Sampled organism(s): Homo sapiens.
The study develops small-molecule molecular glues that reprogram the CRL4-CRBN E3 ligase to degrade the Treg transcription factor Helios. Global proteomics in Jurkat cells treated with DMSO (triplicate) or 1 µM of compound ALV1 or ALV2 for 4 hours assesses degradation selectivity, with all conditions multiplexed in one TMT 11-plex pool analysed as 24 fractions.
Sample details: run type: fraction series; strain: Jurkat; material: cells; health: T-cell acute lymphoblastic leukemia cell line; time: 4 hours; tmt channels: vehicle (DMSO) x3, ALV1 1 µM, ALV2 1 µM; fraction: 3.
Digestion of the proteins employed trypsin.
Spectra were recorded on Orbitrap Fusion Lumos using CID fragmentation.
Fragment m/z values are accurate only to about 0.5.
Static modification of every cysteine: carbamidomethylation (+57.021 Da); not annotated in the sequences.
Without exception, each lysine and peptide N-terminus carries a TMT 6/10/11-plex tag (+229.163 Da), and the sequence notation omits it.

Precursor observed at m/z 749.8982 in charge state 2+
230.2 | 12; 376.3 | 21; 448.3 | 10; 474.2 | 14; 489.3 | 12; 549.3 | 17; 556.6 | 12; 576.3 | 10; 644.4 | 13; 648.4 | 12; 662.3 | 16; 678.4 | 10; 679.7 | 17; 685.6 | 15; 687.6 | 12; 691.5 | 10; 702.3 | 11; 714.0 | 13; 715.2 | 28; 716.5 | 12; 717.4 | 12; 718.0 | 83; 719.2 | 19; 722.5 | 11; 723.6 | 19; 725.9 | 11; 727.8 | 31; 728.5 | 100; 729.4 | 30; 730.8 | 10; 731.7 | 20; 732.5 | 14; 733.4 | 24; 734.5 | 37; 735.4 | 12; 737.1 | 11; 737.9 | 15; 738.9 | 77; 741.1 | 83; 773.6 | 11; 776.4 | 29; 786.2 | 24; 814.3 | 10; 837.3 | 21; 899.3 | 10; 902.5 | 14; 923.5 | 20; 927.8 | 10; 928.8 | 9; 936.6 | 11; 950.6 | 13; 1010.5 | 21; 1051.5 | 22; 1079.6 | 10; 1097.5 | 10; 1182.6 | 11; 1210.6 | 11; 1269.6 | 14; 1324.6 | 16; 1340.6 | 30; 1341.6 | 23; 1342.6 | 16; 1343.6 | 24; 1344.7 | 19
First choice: SMTINFSSLNR
Chance of being right: 99%
Other candidates: n/a
Elemental formula: C61[13C]4H108N17[15N]O20S | Monoisotopic mass: 1497.7813 Da | Backbone bonds with an ion: 10 of 10 | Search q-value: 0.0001 | Taxon: Homo sapiens | Observed mass: 1497.782 Da | Stretches of unproven order: none
Fragment annotation:
y4: 489.3
y5: 576.3
y7: 837.3
y8: 950.6
y9: 1051.5
y10: 1182.6
b2: 448.3
b3: 549.3
b4: 662.3
b5: 776.4
b6: 923.5
b7: 1010.5
b8: 1097.5
b9: 1210.6
b10: 1324.6
b4-H2O: 644.4
b8-H2O: 1079.6
precursor-H2O++: 741.1